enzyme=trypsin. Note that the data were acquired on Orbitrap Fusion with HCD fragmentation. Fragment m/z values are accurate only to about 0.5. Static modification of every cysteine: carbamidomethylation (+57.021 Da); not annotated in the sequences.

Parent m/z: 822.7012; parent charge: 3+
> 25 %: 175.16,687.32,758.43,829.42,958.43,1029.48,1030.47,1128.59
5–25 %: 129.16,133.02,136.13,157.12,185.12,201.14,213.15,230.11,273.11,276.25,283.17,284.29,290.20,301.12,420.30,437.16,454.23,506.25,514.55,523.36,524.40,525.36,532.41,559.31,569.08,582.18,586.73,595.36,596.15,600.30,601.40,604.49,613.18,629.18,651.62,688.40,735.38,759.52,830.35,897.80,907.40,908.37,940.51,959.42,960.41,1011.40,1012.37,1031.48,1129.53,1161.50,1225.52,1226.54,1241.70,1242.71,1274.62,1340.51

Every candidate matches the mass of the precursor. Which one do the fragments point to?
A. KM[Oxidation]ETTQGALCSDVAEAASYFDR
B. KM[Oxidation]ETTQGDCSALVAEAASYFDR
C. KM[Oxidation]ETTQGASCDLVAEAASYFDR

B fits best. Matches among the b and y ions: 16 for A, 20 for B and 18 for C.

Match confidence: secure, 99%
What each peak is:
ion	m/z
y9	1029.48
y9 isotope	1030.47
y8	958.43
y7	829.42
y10	1128.59
y1	175.16
y6	758.43
y5	687.32
y8 isotope	959.42
y7 isotope	830.35
b11	1225.52
b11-H2O++	604.49
y4	600.30
y10 isotope	1129.53
b8++	454.23
y6 isotope	759.52
y5 isotope	688.40
y3	437.16
b4	506.25
b11++	613.18
b11 isotope	1226.54
b8	907.40
y8-H2O	940.51
y3-NH3	420.30
y11	1241.70
y2-NH3	273.11
y11 isotope	1242.71
y1-H2O	157.12
y9-NH3	1012.37
b6	735.38
b2	276.25
y4 isotope	601.40
y9-H2O	1011.40
Y immonium	136.13
y2	290.20